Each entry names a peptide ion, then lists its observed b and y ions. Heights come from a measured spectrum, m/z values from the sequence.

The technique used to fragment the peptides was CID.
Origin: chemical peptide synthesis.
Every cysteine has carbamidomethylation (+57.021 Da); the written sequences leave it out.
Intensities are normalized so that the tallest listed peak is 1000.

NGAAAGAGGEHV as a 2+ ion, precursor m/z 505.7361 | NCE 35
```
172.07 (rel. 100) [b2+]
243.11 (rel. 470) [b3+]
255.15 (rel. 20) [y2+]
313.65 (rel. 10) [y7++]
314.15 (rel. 340) [b4+]
384.19 (rel. 30) [y3+]
385.18 (rel. 270) [b5+]
420.20 (rel. 60) [y10++]
441.21 (rel. 110) [y4+]
442.20 (rel. 70) [b6+]
447.20 (rel. 170) [b11++]
448.71 (rel. 60) [y11++]
498.23 (rel. 350) [y5+]
513.24 (rel. 30) [b7+]
569.27 (rel. 170) [y6+]
570.26 (rel. 80) [b8+]
626.29 (rel. 1000) [y7+]
627.28 (rel. 310) [b9+]
697.33 (rel. 810) [y8+]
756.33 (rel. 20) [b10+]
768.36 (rel. 830) [y9+]
839.40 (rel. 70) [y10+]
```

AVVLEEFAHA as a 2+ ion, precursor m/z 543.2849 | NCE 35
```
171.11 (rel. 70) [b2+]
227.11 (rel. 140) [y2+]
270.18 (rel. 210) [b3+]
298.15 (rel. 50) [y3+]
383.27 (rel. 140) [b4+]
445.22 (rel. 170) [y4+]
458.23 (rel. 460) [y8++]
498.76 (rel. 500) [b9++]
507.77 (rel. 40) [y9++]
512.31 (rel. 250) [b5+]
574.26 (rel. 210) [y5+]
641.35 (rel. 130) [b6+]
703.30 (rel. 470) [y6+]
788.42 (rel. 60) [b7+]
816.39 (rel. 460) [y7+]
859.46 (rel. 1000) [b8+]
915.46 (rel. 420) [y8+]
```

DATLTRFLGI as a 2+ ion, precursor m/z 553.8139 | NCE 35
```
187.07 (rel. 30) [b2+]
189.12 (rel. 220) [y2+]
288.12 (rel. 100) [b3+]
302.21 (rel. 70) [y3+]
401.20 (rel. 70) [b4+]
403.21 (rel. 20) [b7++]
410.26 (rel. 30) [y7++]
449.28 (rel. 110) [y4+]
459.76 (rel. 220) [b8++]
460.78 (rel. 300) [y8++]
488.27 (rel. 220) [b9++]
496.30 (rel. 30) [y9++]
502.25 (rel. 70) [b5+]
605.38 (rel. 140) [y5+]
658.35 (rel. 140) [b6+]
706.42 (rel. 370) [y6+]
805.42 (rel. 210) [b7+]
819.51 (rel. 200) [y7+]
918.50 (rel. 1000) [b8+]
920.56 (rel. 110) [y8+]
975.53 (rel. 150) [b9+]
```

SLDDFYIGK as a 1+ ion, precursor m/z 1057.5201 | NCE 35
```
316.15 (rel. 30) [b3+]
317.22 (rel. 209) [y3+]
431.18 (rel. 149) [b4+]
480.28 (rel. 627) [y4+]
578.25 (rel. 209) [b5+]
627.35 (rel. 985) [y5+]
741.31 (rel. 955) [b6+]
742.38 (rel. 1000) [y6+]
854.39 (rel. 537) [b7+]
857.40 (rel. 388) [y7+]
911.41 (rel. 179) [b8+]
970.49 (rel. 30) [y8+]
```

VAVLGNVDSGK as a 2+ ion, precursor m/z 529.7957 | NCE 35
```
171.11 (rel. 100) [b2+]
270.18 (rel. 300) [b3+]
291.17 (rel. 50) [y3+]
338.67 (rel. 20) [y7++]
383.27 (rel. 250) [b4+]
395.21 (rel. 10) [y8++]
406.19 (rel. 70) [y4+]
440.29 (rel. 50) [b5+]
444.74 (rel. 440) [y9++]
480.26 (rel. 30) [y10++]
505.26 (rel. 30) [y5+]
619.30 (rel. 110) [y6+]
653.40 (rel. 20) [b7+]
676.33 (rel. 1000) [y7+]
768.43 (rel. 50) [b8+]
789.41 (rel. 540) [y8+]
855.46 (rel. 10) [b9+]
888.48 (rel. 320) [y9+]
959.52 (rel. 30) [y10+]
```

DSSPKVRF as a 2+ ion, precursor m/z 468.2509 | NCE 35
```
166.09 (rel. 80) [y1+]
203.07 (rel. 20) [b2+]
275.18 (rel. 30) [y4++]
322.19 (rel. 50) [y2+]
323.71 (rel. 590) [y5++]
367.22 (rel. 460) [y6++]
385.71 (rel. 180) [b7++]
387.15 (rel. 20) [b4+]
410.74 (rel. 1000) [y7++]
421.26 (rel. 110) [y3+]
515.25 (rel. 10) [b5+]
549.35 (rel. 60) [y4+]
614.31 (rel. 20) [b6+]
646.40 (rel. 510) [y5+]
733.44 (rel. 50) [y6+]
770.42 (rel. 40) [b7+]
```

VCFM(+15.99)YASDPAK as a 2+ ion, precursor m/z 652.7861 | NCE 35
```
260.11 (rel. 180) [b2+]
315.20 (rel. 270) [y3+]
407.17 (rel. 60) [b3+]
430.23 (rel. 110) [y4+]
517.26 (rel. 220) [y5+]
523.24 (rel. 80) [y9++]
554.21 (rel. 110) [b4+]
588.30 (rel. 230) [y6+]
603.25 (rel. 390) [y10++]
717.27 (rel. 90) [b5+]
751.36 (rel. 260) [y7+]
788.31 (rel. 130) [b6+]
875.34 (rel. 40) [b7+]
898.40 (rel. 230) [y8+]
990.37 (rel. 230) [b8+]
1045.47 (rel. 1000) [y9+]
1158.46 (rel. 60) [b10+]
1205.50 (rel. 20) [y10+]
```

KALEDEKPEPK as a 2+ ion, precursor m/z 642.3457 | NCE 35
```
244.17 (rel. 440) [y2+]
279.15 (rel. 20) [b5++]
421.72 (rel. 30) [y7++]
442.27 (rel. 90) [b4+]
470.26 (rel. 280) [y4+]
486.24 (rel. 60) [y8++]
520.77 (rel. 150) [b9++]
542.78 (rel. 210) [y9++]
557.29 (rel. 380) [b5+]
569.29 (rel. 70) [b10++]
578.30 (rel. 610) [y10++]
598.36 (rel. 320) [y5+]
686.34 (rel. 240) [b6+]
727.40 (rel. 580) [y6+]
814.43 (rel. 390) [b7+]
842.43 (rel. 560) [y7+]
911.48 (rel. 50) [b8+]
971.47 (rel. 210) [y8+]
1040.53 (rel. 1000) [b9+]
1084.55 (rel. 200) [y9+]
1137.58 (rel. 40) [b10+]
1155.59 (rel. 160) [y10+]
```

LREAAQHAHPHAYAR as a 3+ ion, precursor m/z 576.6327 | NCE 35
```
175.12 (rel. 30) [y1+]
235.64 (rel. 80) [b4++]
270.19 (rel. 20) [b2+]
309.16 (rel. 40) [y5++]
357.69 (rel. 160) [y6++]
403.72 (rel. 160) [b7++]
409.22 (rel. 30) [y3+]
426.22 (rel. 100) [y7++]
439.24 (rel. 250) [b8++]
461.74 (rel. 30) [y8++]
470.27 (rel. 10) [b4+]
480.26 (rel. 110) [y4+]
507.77 (rel. 570) [b9++]
530.27 (rel. 60) [y9++]
541.31 (rel. 80) [b5+]
556.29 (rel. 120) [b10++]
594.29 (rel. 30) [y10++]
617.32 (rel. 120) [y5+]
624.82 (rel. 50) [b11++]
629.81 (rel. 30) [y11++]
660.34 (rel. 30) [b12++]
665.33 (rel. 50) [y12++]
669.37 (rel. 110) [b6+]
714.37 (rel. 1000) [y6+]
729.85 (rel. 60) [y13++]
741.87 (rel. 40) [b13++]
777.39 (rel. 40) [b14++]
806.43 (rel. 130) [b7+]
807.90 (rel. 90) [y14++]
851.43 (rel. 150) [y7+]
877.46 (rel. 310) [b8+]
922.46 (rel. 50) [y8+]
1014.52 (rel. 100) [b9+]
```